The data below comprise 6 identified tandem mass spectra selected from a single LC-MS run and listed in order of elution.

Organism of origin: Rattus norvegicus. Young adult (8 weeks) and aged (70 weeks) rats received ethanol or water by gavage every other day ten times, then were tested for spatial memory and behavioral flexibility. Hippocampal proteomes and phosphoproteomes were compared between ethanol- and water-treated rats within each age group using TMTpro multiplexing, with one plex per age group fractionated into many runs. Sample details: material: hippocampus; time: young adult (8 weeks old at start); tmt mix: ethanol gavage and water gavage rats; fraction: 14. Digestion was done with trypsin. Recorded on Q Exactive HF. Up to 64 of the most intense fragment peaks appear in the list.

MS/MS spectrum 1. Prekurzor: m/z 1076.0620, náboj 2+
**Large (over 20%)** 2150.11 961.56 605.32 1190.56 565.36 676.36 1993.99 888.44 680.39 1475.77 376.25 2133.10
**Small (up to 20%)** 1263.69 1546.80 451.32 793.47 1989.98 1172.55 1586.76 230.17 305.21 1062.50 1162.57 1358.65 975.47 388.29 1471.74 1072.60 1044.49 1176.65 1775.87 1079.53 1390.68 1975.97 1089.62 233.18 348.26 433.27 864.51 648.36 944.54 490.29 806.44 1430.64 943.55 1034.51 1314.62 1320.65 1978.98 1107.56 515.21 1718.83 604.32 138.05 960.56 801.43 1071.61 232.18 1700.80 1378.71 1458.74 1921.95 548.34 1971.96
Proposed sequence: [+304.2071]-AGGDAPDSSQPALDNK[+304.2071] (0.99)
Mods: a TMTpro tag on the N-terminus and a TMTpro tag on K16
Explained intensity: 71%
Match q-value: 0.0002
Protein: CLIP-associating protein 2 (Clasp2, Q99JD4)
Protein positions: 978-993
Measured neutral mass: 2150.109 Da
Order not fixed by the main ion series: none
Peak identities:
cleaved tag: 305.21
a1: 348.26
b1: 376.25
b2: 433.27
y1: 451.32
b3: 490.29
PDSSQ internal: 515.21
y2-NH3: 548.34
y2: 565.36
b4: 605.32
a5: 648.36
b5: 676.36
y3: 680.39
y4: 793.47
y5: 864.51
b7: 888.44
y6-H2O: 943.55
y6-NH3: 944.54
y6: 961.56
b8: 975.47
a9: 1034.51
b9-H2O: 1044.49
b9: 1062.50
y7-H2O: 1071.61
y7-NH3: 1072.60
y7: 1089.62
a10: 1162.57
b10-H2O: 1172.55
y8: 1176.65
b10: 1190.56
y9: 1263.69
b12: 1358.65
y10: 1378.71
y11-NH3: 1458.74
b13: 1471.74
y11: 1475.77
y12: 1546.80
b14: 1586.76
b15: 1700.80
y15: 1775.87

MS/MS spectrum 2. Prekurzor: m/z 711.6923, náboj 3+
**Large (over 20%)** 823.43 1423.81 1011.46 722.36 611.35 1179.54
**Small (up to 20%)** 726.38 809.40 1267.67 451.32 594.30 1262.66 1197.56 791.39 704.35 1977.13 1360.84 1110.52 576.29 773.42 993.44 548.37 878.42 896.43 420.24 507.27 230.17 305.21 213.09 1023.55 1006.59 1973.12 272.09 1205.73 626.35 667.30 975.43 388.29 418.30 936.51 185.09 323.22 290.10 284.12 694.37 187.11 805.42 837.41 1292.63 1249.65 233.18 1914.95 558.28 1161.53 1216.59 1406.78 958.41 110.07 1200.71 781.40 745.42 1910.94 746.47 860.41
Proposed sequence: [+304.2071]-DSSQSSDVSLPDC[+57.0215]K[+304.2071] (0.99)
Mods: a TMTpro tag on the N-terminus, carbamidomethylation on C13 and a TMTpro tag on K14
Explained intensity: 66%
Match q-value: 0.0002
Measured neutral mass: 2132.055 Da
Order not fixed by the main ion series: none
Peak identities:
PD-CO internal: 185.09
VS internal: 187.11
PD internal: 213.09
SSD-H2O internal: 272.09
SSD internal: 290.10
cleaved tag: 305.21
b1: 420.24
y1: 451.32
b2: 507.27
b3-H2O: 576.29
b3: 594.30
y2: 611.35
a4: 694.37
b4-H2O: 704.35
b4: 722.36
y3: 726.38
a5: 781.40
b5-H2O: 791.39
y4-H2O: 805.42
b5: 809.40
y4: 823.43
b6-H2O: 878.42
b6: 896.43
y5: 936.51
b7-H2O: 993.44
b7: 1011.46
y6: 1023.55
b8: 1110.52
b9-H2O: 1179.54
b9: 1197.56
b10-H2O: 1292.63

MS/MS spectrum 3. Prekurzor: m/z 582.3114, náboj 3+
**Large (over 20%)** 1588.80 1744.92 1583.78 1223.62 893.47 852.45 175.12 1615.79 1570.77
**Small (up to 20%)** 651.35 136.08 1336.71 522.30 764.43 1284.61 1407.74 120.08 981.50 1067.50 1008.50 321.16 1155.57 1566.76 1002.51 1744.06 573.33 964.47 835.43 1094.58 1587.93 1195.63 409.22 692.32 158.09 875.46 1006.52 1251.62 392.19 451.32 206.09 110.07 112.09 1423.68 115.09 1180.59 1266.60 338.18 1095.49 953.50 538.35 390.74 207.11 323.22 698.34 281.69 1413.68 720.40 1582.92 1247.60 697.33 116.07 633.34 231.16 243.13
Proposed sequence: [+304.2071]-REFDEIELAYR (0.99)
Mods: a TMTpro tag on the N-terminus
Explained intensity: 60%
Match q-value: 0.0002
Protein: Glutamate receptor ionotropic, NMDA 2B (Grin2b, Q00960)
Protein positions: 1100-1110
Measured neutral mass: 1743.912 Da
Order not fixed by the main ion series: none
Peak identities:
immonium R-NH3: 112.09
immonium F: 120.08
immonium Y: 136.08
y1-NH3: 158.09
y1: 175.12
b1 2+: 231.16
EI internal: 243.13
y2-NH3: 321.16
y2: 338.18
y3-NH3: 392.19
y3: 409.22
y4: 522.30
b2-NH3: 573.33
y5-H2O: 633.34
y5: 651.35
b3-NH3: 720.40
y6: 764.43
b4-NH3: 835.43
b4: 852.45
y7-H2O: 875.46
y7: 893.47
a5: 953.50
b5-NH3: 964.47
b5: 981.50
y8: 1008.50
b6: 1094.58
y9: 1155.57
a7: 1195.63
b7: 1223.62
y10-H2O: 1266.60
y10: 1284.61
b8: 1336.71
b9: 1407.74
parent: 1744.92

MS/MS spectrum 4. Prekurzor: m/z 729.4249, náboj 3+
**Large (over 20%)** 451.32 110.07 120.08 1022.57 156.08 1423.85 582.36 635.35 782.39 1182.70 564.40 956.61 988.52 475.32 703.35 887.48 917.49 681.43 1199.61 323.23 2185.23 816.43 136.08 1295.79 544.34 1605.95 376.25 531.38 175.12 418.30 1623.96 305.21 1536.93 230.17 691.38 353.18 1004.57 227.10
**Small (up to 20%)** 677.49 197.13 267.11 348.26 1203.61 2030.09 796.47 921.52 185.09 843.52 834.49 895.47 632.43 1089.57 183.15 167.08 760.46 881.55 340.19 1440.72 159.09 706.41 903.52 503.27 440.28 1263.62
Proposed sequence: [+304.2071]-LITSDSTPSVSLVMK[+304.2071] (0.99)
Mods: a TMTpro tag on the N-terminus and a TMTpro tag on K15
Explained intensity: 22%
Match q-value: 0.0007
Protein: Inactive phospholipase C-like protein 1 (Plcl1, Q62688)
Protein positions: 935-949
Measured neutral mass: 2185.253 Da
Order not fixed by the main ion series: S4-D5, P8-V10, S11-L12
Peak identities:
cleaved tag: 305.21
b1: 418.30
y1: 451.32
b2: 531.38
y2: 582.36
b3: 632.43
y3: 681.43
b5: 834.49
y5: 881.55
b6-H2O: 903.52
b6: 921.52
b7-H2O: 1004.57
b7: 1022.57

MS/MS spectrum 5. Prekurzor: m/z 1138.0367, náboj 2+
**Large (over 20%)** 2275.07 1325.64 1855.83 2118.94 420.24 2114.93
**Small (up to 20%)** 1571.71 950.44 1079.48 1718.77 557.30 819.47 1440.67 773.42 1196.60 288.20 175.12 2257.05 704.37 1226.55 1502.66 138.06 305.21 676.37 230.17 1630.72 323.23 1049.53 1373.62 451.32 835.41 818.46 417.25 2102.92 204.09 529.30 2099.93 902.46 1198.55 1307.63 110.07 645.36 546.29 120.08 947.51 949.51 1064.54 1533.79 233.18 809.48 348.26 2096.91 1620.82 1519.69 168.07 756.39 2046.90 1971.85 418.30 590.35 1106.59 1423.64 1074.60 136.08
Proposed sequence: [+304.2071]-DHFMDEFFEQVEEIR (0.99)
Mods: a TMTpro tag on the N-terminus
Explained intensity: 73%
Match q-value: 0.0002
Protein: Syntaxin-1B (Stx1b, P61265)
Protein positions: 26-40
Measured neutral mass: 2274.059 Da
Order not fixed by the main ion series: none
Peak identities:
immonium H: 110.07
immonium F: 120.08
y1: 175.12
y2: 288.20
cleaved tag: 305.21
y3: 417.25
b1: 420.24
a2: 529.30
y4: 546.29
b2: 557.30
y5: 645.36
a3: 676.37
b3: 704.37
y6-NH3: 756.39
y6: 773.42
b4: 835.41
y7: 902.46
b5: 950.44
y8: 1049.53
b6: 1079.48
y9: 1196.60
a7: 1198.55
b7: 1226.55
y10-H2O: 1307.63
y10: 1325.64
b8: 1373.62
y11-NH3: 1423.64
y11: 1440.67
b9: 1502.66
y12: 1571.71
b10: 1630.72
y13: 1718.77
y14: 1855.83
parent: 2275.07

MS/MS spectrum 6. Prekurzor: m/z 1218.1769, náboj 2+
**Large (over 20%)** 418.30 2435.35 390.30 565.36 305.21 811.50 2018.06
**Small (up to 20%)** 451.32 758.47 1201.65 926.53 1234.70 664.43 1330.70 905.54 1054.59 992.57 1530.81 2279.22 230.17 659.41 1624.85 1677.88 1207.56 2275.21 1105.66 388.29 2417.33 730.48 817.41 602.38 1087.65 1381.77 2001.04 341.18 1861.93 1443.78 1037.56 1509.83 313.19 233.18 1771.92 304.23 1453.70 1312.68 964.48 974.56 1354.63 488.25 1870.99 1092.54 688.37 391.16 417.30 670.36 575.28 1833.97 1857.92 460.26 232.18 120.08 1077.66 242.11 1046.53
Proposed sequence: [+304.2071]-LPSGVFSLEFQDFVNK[+304.2071] (0.99)
Mods: a TMTpro tag on the N-terminus and a TMTpro tag on K16
Explained intensity: 84%
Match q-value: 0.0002
Protein: Dual specificity mitogen-activated protein kinase kinase 1 (Map2k1, Q01986)
Protein positions: 325-340
Measured neutral mass: 2434.339 Da
Order not fixed by the main ion series: P2-S3
Peak identities:
immonium F: 120.08
PSG internal: 242.11
cleaved tag: 305.21
PSGV internal: 341.18
a1: 390.30
FQD internal: 391.16
b1: 418.30
y1: 451.32
PSGVF internal: 488.25
y2: 565.36
PSGVFS internal: 575.28
b3: 602.38
b4: 659.41
y3: 664.43
a5: 730.48
b5: 758.47
y4: 811.50
b6: 905.54
y5: 926.53
b7-H2O: 974.56
b7: 992.57
y6-NH3: 1037.56
y6: 1054.59
a8: 1077.66
b8-H2O: 1087.65
b8: 1105.66
y7: 1201.65
b9: 1234.70
y8-H2O: 1312.68
y8: 1330.70
b10: 1381.77
y9: 1443.78
b11: 1509.83
y10: 1530.81
b12: 1624.85
y11: 1677.88
b13: 1771.92
y13: 1833.97
b14: 1870.99
y15-NH3: 2001.04
y15: 2018.06
parent: 2435.35